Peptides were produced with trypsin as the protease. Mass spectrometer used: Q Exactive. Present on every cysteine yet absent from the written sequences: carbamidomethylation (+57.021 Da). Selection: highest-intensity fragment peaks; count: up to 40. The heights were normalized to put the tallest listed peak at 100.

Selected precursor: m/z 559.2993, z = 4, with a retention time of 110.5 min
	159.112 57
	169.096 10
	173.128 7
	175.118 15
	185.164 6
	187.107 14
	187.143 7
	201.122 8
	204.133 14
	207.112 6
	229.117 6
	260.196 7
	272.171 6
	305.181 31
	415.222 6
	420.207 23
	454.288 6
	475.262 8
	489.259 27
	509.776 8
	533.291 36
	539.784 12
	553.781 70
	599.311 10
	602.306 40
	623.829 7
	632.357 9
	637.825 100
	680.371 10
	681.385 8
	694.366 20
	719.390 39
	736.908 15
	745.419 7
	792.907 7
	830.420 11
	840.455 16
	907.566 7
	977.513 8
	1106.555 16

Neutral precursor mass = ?
Neutral mass = 4 × (m/z − 1.00728) = 2233.168 Da.

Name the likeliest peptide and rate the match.
RLEAELGAHEPAIQSVLDTGK, probability 99%

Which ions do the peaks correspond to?
b12(2+) = 637.83; b10(2+) = 553.78; b11(2+) = 602.31; y7 = 719.39; y5 = 533.29; y3 = 305.18; b9(2+) = 489.26; y4 = 420.21; b13(2+) = 694.37; b10 = 1106.56; b8 = 840.46; y2-17 = 187.11; y2 = 204.13; y8-17 = 830.42; b5 = 599.31; int(PA) = 169.10; y6 = 632.36; int(LD-28) = 201.12; b9 = 977.51; b15-18(2+) = 792.91; int(LD) = 229.12; y8-18(2+) = 415.22

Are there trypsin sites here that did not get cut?
1 missed, following R1.

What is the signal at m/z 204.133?
The peak at m/z 204.133 is y2: the last 2 residues (GK), charge 1+.

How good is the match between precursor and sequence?
m/z calculated: 559.2998. Resulting error: -1.0 ppm.

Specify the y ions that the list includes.
y2, y3, y4, y5, y6 and y7.